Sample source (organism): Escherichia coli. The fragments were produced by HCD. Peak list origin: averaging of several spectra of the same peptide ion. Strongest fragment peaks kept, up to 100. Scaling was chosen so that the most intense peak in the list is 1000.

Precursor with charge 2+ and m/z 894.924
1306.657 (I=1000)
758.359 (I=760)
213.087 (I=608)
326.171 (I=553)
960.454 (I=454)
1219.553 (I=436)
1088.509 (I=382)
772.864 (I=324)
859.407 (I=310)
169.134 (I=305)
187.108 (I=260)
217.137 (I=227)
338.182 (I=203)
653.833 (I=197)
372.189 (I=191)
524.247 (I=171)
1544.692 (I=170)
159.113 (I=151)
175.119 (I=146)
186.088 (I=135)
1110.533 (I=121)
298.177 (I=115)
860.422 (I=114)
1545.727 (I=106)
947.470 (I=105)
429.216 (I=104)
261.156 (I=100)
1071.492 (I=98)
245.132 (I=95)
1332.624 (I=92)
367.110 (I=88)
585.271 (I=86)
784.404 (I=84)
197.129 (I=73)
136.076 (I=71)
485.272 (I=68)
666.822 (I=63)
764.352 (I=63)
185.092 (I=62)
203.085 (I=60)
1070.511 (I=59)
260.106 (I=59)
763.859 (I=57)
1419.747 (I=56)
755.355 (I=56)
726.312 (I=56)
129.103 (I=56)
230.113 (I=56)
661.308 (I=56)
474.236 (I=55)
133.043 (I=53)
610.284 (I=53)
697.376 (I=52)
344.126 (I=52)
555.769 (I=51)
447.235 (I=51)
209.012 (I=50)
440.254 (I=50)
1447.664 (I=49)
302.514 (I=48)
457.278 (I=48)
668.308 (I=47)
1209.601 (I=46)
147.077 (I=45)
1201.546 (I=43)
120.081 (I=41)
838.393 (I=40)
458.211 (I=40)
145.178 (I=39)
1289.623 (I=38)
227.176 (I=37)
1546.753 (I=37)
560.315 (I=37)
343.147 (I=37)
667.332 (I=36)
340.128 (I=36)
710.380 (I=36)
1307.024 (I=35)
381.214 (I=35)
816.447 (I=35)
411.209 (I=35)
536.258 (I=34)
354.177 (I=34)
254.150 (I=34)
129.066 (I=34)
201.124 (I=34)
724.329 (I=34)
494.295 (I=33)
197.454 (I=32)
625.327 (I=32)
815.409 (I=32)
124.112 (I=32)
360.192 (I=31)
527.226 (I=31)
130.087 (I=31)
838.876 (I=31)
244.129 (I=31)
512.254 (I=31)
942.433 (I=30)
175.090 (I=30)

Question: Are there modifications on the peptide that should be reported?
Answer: Negative.

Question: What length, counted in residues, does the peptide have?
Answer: Residue count: 15.

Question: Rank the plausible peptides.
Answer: LMPDIMQTTPHGEYR
Confidence: near certain
Other contenders: nothing close

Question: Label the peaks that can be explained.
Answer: y1 at 175.12 | y2 at 338.18 | y4 at 524.25 | y5 at 661.31 | y6 at 758.36 | y7 at 859.41 | y8 at 960.45 | y9 at 1088.51 | y10 at 1219.55 | y10++ at 610.28 | y11 at 1332.62 | y11++ at 666.82 | y12 at 1447.66 | y12++ at 724.33 | y13++ at 772.86 | y14++ at 838.39 | b2 at 245.13 | y8-H2O at 942.43 | y9-H2O at 1070.51 | y9-NH3 at 1071.49 | y10-H2O at 1201.55 | y13-H2O++ at 763.86 | y13-NH3++ at 764.35 | b10-H2O at 1110.53 | a2 at 217.14 | internal-PD-CO at 185.09 | internal-PD at 213.09 | internal-QT at 230.11 | internal-MQ at 260.11 | internal-PDI at 326.17 | internal-MPD at 344.13 | internal-IMQT at 474.24 | internal-PDIMQ at 585.27 | Y immonium at 136.08 | y11++ M+1 at 667.33 | y7 M+1 at 860.42

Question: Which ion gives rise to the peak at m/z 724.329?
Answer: m/z 724.329: y12++, the last 12 residues (DIMQTTPHGEYR), charge 2+.

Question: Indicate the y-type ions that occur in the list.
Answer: y1, y2, y4, y5, y6, y7, y8, y9, y10, y11, y12, y13 and y14.

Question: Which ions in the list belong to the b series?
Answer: b2.